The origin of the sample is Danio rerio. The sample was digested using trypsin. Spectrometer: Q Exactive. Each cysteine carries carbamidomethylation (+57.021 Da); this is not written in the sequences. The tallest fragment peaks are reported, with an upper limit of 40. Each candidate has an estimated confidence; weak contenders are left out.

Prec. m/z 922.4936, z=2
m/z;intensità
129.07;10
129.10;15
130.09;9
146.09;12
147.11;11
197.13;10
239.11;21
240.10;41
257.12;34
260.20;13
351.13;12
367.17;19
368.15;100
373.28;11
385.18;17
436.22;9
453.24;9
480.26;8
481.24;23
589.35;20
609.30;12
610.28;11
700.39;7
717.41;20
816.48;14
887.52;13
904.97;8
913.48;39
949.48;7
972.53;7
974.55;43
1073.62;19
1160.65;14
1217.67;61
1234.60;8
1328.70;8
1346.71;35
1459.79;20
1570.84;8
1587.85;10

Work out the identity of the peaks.
- y1 +K, 147.11
- y2 +L, 260.20
- y3 +L, 373.28
- y5 +SE, 589.35
- y6 +Q, 717.41
- y7 +V, 816.48
- y8 +A, 887.52
- y9 +S, 974.55
- y10 +V, 1073.62
- y11 +S, 1160.65
- y12 +G, 1217.67
- y13 +E, 1346.71
- y14 +L, 1459.79
- y15 +Q, 1587.85
- b2 +QQ, 257.12
- b3 +Q, 385.18
- y1-H2O, 129.10
- y1-NH3, 130.09
- y6-NH3, 700.39
- y13-H2O, 1328.70
- y15-NH3, 1570.84
- b2-H2O, 239.11
- b2-NH3, 240.10
- b3-H2O, 367.17
- b3-NH3, 368.15
- b4-H2O, 480.26
- b4-NH3, 481.24
- b5-H2O, 609.30
- b5-NH3, 610.28
- parent-H2O++, 913.48

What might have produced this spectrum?
QQQLEGSVSAVQSELLK [high, 99%]

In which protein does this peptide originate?
Caveolae-associated protein 4a (cavin4a, A1L260), residues 49 to 65.

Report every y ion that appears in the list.
y1, y2, y3, y5, y6, y7, y8, y9, y10, y11, y12, y13, y14 and y15.

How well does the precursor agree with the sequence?
Calculation gives m/z 922.4916, hence an error of +2.1 ppm.